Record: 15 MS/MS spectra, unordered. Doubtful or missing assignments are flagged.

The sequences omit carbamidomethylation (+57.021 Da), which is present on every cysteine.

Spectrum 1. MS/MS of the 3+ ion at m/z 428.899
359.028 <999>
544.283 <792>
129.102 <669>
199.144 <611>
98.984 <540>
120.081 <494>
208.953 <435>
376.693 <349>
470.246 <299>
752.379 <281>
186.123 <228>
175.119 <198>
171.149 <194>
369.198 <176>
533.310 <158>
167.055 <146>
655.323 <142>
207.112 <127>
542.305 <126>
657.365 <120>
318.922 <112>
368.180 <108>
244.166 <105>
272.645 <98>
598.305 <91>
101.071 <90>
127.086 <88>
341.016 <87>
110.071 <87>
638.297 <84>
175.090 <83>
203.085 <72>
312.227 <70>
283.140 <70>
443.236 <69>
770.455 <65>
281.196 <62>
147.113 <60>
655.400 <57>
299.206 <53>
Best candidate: GKLSFPGQTGHR
Conf.: 99%
Peak assignments: 120.08 -> immonium F; 376.69 -> y7++; 470.25 -> y4; 752.38 -> y7; 186.12 -> b2; 175.12 -> y1; 369.20 -> y3; 533.31 -> b5; 655.32 -> y6; 368.18 -> y7-NH3++; 598.31 -> y5; 101.07 -> immonium Q; 110.07 -> immonium H; 638.30 -> y6-NH3; 283.14 -> internal-PGQ; 281.20 -> b3-H2O; 299.21 -> b3

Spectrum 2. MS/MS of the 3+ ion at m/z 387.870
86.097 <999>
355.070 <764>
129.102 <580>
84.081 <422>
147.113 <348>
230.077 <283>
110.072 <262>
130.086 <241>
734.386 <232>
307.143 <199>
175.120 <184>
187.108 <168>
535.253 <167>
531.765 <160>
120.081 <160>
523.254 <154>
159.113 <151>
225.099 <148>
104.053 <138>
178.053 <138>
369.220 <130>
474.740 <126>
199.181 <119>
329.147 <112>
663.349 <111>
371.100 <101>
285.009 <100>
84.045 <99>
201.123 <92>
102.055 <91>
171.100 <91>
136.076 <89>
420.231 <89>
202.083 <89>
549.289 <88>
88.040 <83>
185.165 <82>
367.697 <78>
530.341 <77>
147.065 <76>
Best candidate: VNDVAKDICK
Conf.: 99%
Peak assignments: 86.10 -> immonium L/I; 129.10 -> y1-H2O; 84.08 -> immonium K-NH3; 147.11 -> y1; 130.09 -> y1-NH3; 734.39 -> y6; 307.14 -> y2; 535.25 -> y4; 531.77 -> y9++; 523.25 -> y9-NH3++; 474.74 -> y8++; 329.15 -> b3; 663.35 -> y5; 420.23 -> y3; 88.04 -> immonium D; 367.70 -> y6++

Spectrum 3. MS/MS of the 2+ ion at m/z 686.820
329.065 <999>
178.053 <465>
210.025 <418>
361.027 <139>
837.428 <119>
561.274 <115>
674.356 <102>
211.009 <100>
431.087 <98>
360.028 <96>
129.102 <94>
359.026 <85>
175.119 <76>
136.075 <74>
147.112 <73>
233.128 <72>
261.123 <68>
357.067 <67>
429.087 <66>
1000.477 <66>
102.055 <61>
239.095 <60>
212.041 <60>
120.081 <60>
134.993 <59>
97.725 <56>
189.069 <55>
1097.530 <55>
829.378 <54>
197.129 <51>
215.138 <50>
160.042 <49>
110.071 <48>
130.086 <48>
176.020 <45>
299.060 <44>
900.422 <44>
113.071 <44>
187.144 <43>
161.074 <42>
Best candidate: GMSPYYIGNTNR
Conf.: 99%
Peak assignments: 837.43 -> y7; 561.27 -> y5; 674.36 -> y6; 175.12 -> y1; 136.08 -> immonium Y; 1000.48 -> y8; 189.07 -> b2; 1097.53 -> y9; 161.07 -> a2

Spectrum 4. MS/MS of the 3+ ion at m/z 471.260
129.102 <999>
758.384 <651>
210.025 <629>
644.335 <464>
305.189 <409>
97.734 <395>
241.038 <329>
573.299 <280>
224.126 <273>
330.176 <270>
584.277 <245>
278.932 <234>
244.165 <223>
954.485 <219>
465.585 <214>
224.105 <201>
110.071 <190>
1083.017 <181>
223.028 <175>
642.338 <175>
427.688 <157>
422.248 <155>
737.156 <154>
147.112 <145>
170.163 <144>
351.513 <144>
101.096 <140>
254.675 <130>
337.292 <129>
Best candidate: KGGKSPVNANQSPK
Conf.: 99%
Peak assignments: 129.10 -> y1-H2O; 758.38 -> y7; 644.34 -> y6; 573.30 -> y5; 330.18 -> internal-GGKS; 244.17 -> y2; 465.59 -> prec-NH3+++; 642.34 -> y13++; 147.11 -> y1

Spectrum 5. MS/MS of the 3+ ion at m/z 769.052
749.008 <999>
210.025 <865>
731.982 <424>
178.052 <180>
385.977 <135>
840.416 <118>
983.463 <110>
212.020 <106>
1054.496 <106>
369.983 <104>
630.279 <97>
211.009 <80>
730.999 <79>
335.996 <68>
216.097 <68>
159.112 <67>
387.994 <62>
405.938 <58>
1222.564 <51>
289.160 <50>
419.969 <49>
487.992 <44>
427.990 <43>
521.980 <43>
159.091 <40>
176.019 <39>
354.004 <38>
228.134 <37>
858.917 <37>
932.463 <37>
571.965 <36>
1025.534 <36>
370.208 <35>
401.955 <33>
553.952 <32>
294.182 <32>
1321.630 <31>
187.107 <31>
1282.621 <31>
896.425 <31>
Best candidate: GVSPTFTSLGSESSKPIPEDGGR
Conf.: 60%
Alternative assignments: anything else (40%)
Peak assignments: 840.42 -> y8; 630.28 -> y6; 289.16 -> y3; 858.92 -> y17++

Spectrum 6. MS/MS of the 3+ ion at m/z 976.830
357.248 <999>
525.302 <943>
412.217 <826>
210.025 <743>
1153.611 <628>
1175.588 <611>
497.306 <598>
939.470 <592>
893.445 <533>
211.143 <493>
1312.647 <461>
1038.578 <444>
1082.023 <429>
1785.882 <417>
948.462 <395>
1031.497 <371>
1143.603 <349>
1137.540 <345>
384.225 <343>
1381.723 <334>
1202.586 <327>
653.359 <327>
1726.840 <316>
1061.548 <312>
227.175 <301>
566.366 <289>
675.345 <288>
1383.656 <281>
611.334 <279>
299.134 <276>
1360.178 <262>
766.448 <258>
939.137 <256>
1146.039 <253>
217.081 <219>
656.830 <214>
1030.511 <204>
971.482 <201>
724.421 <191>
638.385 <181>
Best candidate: IPSGGLLQTFEPSAFAHNICLCGTPLK
Conf.: 99%
Peak assignments: 357.25 -> y3; 525.30 -> b6; 412.22 -> b5; 1175.59 -> y10; 497.31 -> y5-H2O; 939.47 -> y26+++ 13C; 893.45 -> y16++; 211.14 -> b2; 1312.65 -> y11; 1082.02 -> y19++; 1785.88 -> y16; 948.46 -> y8; 1031.50 -> y18++; 1143.60 -> b11; 1137.54 -> y20-NH3++; 384.23 -> a5; 1202.59 -> y21++; 1061.55 -> y9; 227.18 -> internal-LL; 675.35 -> y6; 299.13 -> internal-PSGG; 766.45 -> b8; 939.14 -> y26+++; 1146.04 -> y20++; 656.83 -> y11++; 638.39 -> b7

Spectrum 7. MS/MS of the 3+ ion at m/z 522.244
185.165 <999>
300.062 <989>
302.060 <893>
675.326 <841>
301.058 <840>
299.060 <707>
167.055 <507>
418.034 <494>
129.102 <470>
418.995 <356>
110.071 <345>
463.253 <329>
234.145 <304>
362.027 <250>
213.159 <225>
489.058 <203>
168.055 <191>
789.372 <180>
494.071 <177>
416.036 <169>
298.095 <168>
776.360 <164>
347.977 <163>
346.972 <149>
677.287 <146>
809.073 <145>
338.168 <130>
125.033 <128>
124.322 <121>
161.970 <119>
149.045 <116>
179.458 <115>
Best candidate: VLEHCHNPDTQSK
Conf.: 90%
Peak assignments: 185.17 -> a2; 675.33 -> y6; 129.10 -> y1-H2O; 110.07 -> immonium H; 463.25 -> y4; 234.15 -> y2; 213.16 -> b2; 789.37 -> y7; 776.36 -> b6; 338.17 -> y6++

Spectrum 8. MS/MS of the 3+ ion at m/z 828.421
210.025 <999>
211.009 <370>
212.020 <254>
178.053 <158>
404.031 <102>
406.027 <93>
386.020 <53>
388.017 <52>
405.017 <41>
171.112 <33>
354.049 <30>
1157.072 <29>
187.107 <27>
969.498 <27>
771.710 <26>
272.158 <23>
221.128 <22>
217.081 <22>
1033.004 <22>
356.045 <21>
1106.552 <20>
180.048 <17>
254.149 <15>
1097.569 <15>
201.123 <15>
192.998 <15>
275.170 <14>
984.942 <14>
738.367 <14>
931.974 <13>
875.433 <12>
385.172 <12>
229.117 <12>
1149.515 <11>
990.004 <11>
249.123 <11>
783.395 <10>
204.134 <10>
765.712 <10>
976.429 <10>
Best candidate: AVTFSDLHTEEGVKSVEEHLAGK
Conf.: 90%
Peak assignments: 171.11 -> b2; 1157.07 -> y21++; 187.11 -> y2-NH3; 969.50 -> y9; 771.71 -> y21+++; 272.16 -> b3; 1033.00 -> y19++; 1106.55 -> y20++; 254.15 -> b3-H2O; 275.17 -> y3; 931.97 -> y17++; 875.43 -> y16++; 783.40 -> y7; 204.13 -> y2

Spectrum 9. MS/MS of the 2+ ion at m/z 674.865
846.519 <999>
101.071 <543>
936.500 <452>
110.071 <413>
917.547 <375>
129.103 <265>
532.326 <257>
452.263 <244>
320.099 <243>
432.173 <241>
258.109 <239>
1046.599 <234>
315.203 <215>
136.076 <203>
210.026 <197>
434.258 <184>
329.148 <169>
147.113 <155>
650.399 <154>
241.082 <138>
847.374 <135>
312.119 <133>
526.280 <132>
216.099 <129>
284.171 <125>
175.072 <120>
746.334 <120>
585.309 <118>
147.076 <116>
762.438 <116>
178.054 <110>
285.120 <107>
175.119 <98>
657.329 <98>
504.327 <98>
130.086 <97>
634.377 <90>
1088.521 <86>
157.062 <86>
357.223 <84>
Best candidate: SSQEAPVVVHPAK
Conf.: 99%
Peak assignments: 846.52 -> y8; 101.07 -> immonium Q; 110.07 -> immonium H; 129.10 -> y1-H2O; 532.33 -> internal-PVVVH; 452.26 -> y4; 432.17 -> b4; 258.11 -> internal-QE; 1046.60 -> y10; 315.20 -> y3; 329.15 -> internal-QEA; 147.11 -> y1; 650.40 -> y6; 216.10 -> internal-SQ; 175.07 -> b2; 147.08 -> a2; 285.12 -> b3-H2O; 130.09 -> y1-NH3; 157.06 -> b2-H2O

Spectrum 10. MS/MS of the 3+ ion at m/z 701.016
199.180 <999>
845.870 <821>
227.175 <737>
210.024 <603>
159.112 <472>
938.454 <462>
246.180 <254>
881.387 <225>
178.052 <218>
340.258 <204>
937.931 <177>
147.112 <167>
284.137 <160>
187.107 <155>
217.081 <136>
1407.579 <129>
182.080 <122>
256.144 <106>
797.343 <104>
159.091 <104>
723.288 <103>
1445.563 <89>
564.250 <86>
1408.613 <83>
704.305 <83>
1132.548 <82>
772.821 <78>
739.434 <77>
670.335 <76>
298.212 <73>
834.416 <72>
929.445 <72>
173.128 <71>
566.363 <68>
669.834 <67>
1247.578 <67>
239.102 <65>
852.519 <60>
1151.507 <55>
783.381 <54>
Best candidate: LILAPWCDEEEVERDVK
Conf.: 99%
Peak assignments: 199.18 -> a2; 845.87 -> y13++; 227.18 -> b2; 246.18 -> y2; 881.39 -> y14++; 340.26 -> b3; 937.93 -> y15++; 147.11 -> y1; 284.14 -> internal-PW; 256.14 -> internal-PW-CO; 797.34 -> y12++; 159.09 -> immonium W; 704.31 -> y11++; 1132.55 -> y9; 298.21 -> internal-ILA; 1247.58 -> y10

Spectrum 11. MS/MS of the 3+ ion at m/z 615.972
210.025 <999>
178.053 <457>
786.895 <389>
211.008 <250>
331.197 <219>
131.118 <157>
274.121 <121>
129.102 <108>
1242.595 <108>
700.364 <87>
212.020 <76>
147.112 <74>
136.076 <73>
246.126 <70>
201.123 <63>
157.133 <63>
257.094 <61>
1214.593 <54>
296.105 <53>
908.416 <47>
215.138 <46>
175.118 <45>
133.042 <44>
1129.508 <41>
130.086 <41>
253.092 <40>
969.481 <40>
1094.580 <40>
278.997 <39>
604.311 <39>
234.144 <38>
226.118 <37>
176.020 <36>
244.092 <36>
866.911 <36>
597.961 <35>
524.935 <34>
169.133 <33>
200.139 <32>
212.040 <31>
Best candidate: ICPVCREDLVCLPSK
Conf.: 90%
Peak assignments: 786.90 -> y13++; 331.20 -> y3; 274.12 -> b2; 129.10 -> y1-H2O; 1242.60 -> b10; 147.11 -> y1; 246.13 -> a2; 1214.59 -> a10; 133.04 -> immonium C(cam); 130.09 -> y1-NH3; 604.31 -> y5; 234.14 -> y2; 866.91 -> y14++; 524.94 -> y13+++

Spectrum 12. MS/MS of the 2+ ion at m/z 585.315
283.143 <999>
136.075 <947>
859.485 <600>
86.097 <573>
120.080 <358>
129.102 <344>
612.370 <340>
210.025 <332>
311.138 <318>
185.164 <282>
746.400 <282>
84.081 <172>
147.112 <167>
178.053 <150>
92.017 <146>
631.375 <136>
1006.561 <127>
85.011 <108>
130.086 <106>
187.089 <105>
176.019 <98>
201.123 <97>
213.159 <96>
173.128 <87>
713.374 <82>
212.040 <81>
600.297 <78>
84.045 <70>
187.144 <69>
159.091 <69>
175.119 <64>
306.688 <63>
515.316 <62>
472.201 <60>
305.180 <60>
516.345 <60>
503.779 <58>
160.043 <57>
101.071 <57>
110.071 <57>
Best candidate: YFLDDQKLK
Conf.: 99%
Peak assignments: 283.14 -> a2; 136.08 -> immonium Y; 859.49 -> y7; 86.10 -> immonium L/I; 120.08 -> immonium F; 129.10 -> y1-H2O; 311.14 -> b2; 746.40 -> y6; 84.08 -> immonium K-NH3; 147.11 -> y1; 631.38 -> y5; 1006.56 -> y8; 130.09 -> y1-NH3; 84.05 -> immonium Q-NH3; 472.20 -> internal-LDDQ; 516.35 -> y4; 503.78 -> y8++; 101.07 -> immonium Q

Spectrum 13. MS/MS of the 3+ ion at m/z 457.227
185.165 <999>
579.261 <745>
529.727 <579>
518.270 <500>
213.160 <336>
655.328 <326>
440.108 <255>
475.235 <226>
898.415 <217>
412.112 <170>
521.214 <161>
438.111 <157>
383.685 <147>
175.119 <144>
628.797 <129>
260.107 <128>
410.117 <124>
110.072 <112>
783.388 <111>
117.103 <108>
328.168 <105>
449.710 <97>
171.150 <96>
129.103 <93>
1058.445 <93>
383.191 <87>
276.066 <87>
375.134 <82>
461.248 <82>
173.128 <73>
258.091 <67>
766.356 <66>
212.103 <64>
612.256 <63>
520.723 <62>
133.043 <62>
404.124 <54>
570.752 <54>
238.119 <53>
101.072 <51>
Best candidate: LVVCDQHGSQAR
Conf.: 99%
Peak assignments: 185.17 -> a2; 579.26 -> y10++; 529.73 -> y9++; 518.27 -> y5; 213.16 -> b2; 655.33 -> y6; 898.42 -> y8; 521.21 -> y9-NH3++; 383.69 -> y7-NH3++; 175.12 -> y1; 628.80 -> y11++; 260.11 -> internal-VC; 110.07 -> immonium H; 783.39 -> y7; 328.17 -> y6++; 449.71 -> y8++; 1058.45 -> y9; 383.19 -> y7-H2O++; 276.07 -> internal-CD; 375.13 -> internal-VCD; 461.25 -> y4; 766.36 -> y7-NH3; 520.72 -> y9-H2O++; 133.04 -> immonium C(cam); 404.12 -> internal-CDQ; 570.75 -> y10-NH3++; 101.07 -> immonium Q

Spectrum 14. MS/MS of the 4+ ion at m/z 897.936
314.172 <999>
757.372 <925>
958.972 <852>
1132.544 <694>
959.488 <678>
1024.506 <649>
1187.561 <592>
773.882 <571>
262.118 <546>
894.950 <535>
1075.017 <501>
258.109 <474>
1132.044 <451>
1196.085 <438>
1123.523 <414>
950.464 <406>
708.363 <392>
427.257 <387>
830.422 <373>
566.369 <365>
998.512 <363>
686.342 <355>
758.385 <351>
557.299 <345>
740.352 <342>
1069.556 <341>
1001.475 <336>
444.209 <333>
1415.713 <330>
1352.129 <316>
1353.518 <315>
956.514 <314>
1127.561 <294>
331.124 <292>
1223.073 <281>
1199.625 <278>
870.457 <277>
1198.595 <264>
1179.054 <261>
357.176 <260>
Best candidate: IAELSNEIQEAQNTMQELMSESGQLKESHSVK
Conf.: 99%
Peak assignments: 314.17 -> b3; 757.37 -> b7; 958.97 -> y17++; 1132.54 -> y20++ 13C; 1024.51 -> y18++; 1187.56 -> y21-NH3++; 773.88 -> y14++; 894.95 -> y16++; 1075.02 -> y19++; 258.11 -> internal-QE; 1132.04 -> y20++; 1196.09 -> y21++; 1123.52 -> y20-NH3++; 950.46 -> y17-NH3++; 708.36 -> y13++; 427.26 -> b4; 830.42 -> y15++; 998.51 -> b9; 686.34 -> y6; 557.30 -> y5; 740.35 -> b7-NH3; 444.21 -> internal-ELSN; 1415.71 -> y13; 1127.56 -> b10; 331.12 -> internal-SNE; 1223.07 -> y22-NH3++; 1199.63 -> y11; 870.46 -> b8; 1198.60 -> b11; 357.18 -> internal-NEI

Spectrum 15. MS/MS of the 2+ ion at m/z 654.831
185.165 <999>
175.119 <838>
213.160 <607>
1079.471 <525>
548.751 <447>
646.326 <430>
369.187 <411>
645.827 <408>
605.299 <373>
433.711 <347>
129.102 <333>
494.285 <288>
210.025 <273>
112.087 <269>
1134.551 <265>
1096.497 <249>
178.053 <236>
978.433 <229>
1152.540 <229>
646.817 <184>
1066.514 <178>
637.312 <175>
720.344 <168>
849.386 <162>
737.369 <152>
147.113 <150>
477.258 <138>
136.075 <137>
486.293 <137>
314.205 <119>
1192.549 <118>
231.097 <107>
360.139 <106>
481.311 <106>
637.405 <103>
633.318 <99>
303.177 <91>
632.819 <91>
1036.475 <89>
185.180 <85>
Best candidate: VLTEENEYRR
Conf.: 99%
Peak assignments: 185.17 -> a2; 175.12 -> y1; 213.16 -> b2; 1079.47 -> y8-NH3; 548.75 -> y8++; 646.33 -> prec-NH3++; 369.19 -> y5++; 645.83 -> prec-H2O++; 605.30 -> y9++; 433.71 -> y6++; 494.29 -> y3; 112.09 -> immonium R-NH3; 1134.55 -> b9; 1096.50 -> y8; 978.43 -> b8; 720.34 -> y5-NH3; 849.39 -> y6-NH3; 737.37 -> y5; 477.26 -> y3-NH3; 136.08 -> immonium Y; 314.21 -> b3; 1192.55 -> y9-NH3; 231.10 -> internal-TE; 360.14 -> internal-TEE

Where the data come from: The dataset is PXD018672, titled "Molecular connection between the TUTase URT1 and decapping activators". The sample derives from Arabidopsis thaliana. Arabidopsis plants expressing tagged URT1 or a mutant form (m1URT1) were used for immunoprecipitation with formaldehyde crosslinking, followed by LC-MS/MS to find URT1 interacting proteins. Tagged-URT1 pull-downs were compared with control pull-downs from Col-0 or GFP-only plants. Anti-myc or anti-GFP magnetic bead IP from flower extracts, formaldehyde crosslinking in some; trypsin digestion; nanoLC-MS/MS on Q Exactive+ or TripleTOF 5600; spectral count quantification. Enzymatic digestion was performed using trypsin.